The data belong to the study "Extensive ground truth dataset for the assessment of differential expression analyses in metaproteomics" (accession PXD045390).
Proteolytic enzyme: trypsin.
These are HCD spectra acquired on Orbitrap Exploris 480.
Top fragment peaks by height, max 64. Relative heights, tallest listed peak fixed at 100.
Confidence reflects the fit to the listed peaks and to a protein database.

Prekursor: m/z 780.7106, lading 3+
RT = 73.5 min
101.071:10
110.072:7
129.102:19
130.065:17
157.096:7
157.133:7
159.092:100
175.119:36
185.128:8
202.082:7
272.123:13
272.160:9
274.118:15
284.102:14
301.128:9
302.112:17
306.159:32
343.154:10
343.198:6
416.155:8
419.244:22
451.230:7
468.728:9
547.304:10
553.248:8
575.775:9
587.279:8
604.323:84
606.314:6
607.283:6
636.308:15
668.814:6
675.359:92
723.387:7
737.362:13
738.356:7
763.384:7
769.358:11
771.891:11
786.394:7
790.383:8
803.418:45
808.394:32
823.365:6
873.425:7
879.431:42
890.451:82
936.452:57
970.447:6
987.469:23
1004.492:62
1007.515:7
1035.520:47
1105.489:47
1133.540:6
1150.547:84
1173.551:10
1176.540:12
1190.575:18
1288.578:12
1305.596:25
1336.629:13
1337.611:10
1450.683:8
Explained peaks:
mz,ion
175.119,y1
306.159,y2
419.244,y3
547.304,y4
604.323,y5
675.359,y6
803.418,y7
890.451,y8
1004.492,y9
1190.575,y10
1305.596,y11
185.128,b2
451.230,b4
636.308,b6
737.362,b7
808.394,b8
879.431,b9
936.452,b10
468.728,b10 2+
1035.520,b11
1150.547,b12
575.775,b12 2+
1336.629,b13
668.814,b13 2+
1450.683,b14
769.358,b15 2+
786.394,y7-NH3
873.425,y8-NH3
987.469,y9-NH3
1173.551,y10-NH3
587.279,y10-NH3 2+
1288.578,y11-NH3
790.383,b8-H2O
157.133,a2
129.102,internal-GV-CO
157.096,internal-GV
202.082,internal-NS
272.123,internal-GVD
274.118,internal-DW-CO
301.128,internal-WN
302.112,internal-DW
416.155,internal-DWN
101.071,immonium Q
110.072,immonium H
159.092,immonium W
Candidate: IAEHGQTAAGVDWNSQAGQIMR
Confidence: confident
Elemental formula: C98H154N32O33S | Observed mass: 2339.110 Da | Stretches of unproven order: I1-A2, E3-H4, G5-Q6